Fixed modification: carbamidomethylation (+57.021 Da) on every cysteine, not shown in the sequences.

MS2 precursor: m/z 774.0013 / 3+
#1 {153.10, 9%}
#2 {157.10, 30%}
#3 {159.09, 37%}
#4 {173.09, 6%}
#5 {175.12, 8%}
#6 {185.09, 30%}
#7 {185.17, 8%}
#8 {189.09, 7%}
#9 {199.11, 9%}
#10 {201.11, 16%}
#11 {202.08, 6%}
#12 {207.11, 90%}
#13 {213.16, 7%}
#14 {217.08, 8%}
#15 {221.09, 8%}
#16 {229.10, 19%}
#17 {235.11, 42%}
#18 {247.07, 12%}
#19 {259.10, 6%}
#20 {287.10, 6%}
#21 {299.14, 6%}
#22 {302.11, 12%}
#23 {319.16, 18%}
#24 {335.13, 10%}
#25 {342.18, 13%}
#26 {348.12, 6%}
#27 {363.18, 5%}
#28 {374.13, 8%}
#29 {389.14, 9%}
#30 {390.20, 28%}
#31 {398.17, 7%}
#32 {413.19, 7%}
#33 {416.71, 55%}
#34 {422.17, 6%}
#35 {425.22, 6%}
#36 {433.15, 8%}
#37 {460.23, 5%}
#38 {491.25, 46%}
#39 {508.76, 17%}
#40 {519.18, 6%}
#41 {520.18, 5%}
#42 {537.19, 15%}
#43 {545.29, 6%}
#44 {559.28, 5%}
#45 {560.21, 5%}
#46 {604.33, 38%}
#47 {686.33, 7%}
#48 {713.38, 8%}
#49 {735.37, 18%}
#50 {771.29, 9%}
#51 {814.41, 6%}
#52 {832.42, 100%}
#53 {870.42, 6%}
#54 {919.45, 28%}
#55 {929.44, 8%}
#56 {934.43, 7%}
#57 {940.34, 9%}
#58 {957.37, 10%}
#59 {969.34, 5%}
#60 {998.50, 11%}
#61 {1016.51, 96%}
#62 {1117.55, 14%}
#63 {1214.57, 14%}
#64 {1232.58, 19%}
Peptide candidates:
1. AYYGNSDWMDTPSPMLTAGDK (confidence 0.99)
Formula: C101H146N24O35S2
Protein: Oligopeptide ABC transporter, periplasmic oligopeptide-binding protein (SPO0706, Q5LVJ5)
Protein positions: 269-289
Species: Ruegeria pomeroyi
Residues whose order the peaks leave open: A1-Y2, Y3-D7, G19-K21
Assigned peaks:
157.10 → int PS-CO
159.09 → immonium W
173.09 → int TA
185.09 → int PS
189.09 → int DT-CO
199.11 → int TP
201.11 → int PM-CO
202.08 → int NS
207.11 → a2
217.08 → int DT
221.09 → int YG
229.10 → int PM
235.11 → b2
247.07 → int MD
259.10 → int GNS
302.11 → int DW
319.16 → y3
335.13 → int YGN
342.18 → int PML
348.12 → int MDT
374.13 → int GNSD
389.14 → int SDW
390.20 → y4
413.19 → int PSPM
416.71 → y8++
422.17 → int YGNS
433.15 → int DWM
460.23 → y9++
491.25 → y5
508.76 → y10++
559.28 → y11++
604.33 → y6
735.37 → y7
771.29 → b7
814.41 → y8-H2O
832.42 → y8
919.45 → y9
940.34 → b8-NH3
957.37 → b8
998.50 → y10-H2O
1016.51 → y10
1117.55 → y11
1214.57 → y12-H2O
1232.58 → y12

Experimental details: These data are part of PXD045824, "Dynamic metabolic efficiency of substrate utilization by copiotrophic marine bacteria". Species listed for the study: Alteromonas macleodii and Ruegeria pomeroyi DSS-3. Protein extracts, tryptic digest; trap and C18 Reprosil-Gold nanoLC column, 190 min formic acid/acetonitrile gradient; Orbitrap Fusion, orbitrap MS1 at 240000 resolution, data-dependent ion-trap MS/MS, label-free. Sample conditions: strain: DSS-3; material: cells; medium: acetate. Enzymatic digestion was performed using trypsin. Measurements were performed with Orbitrap Fusion as the instrument.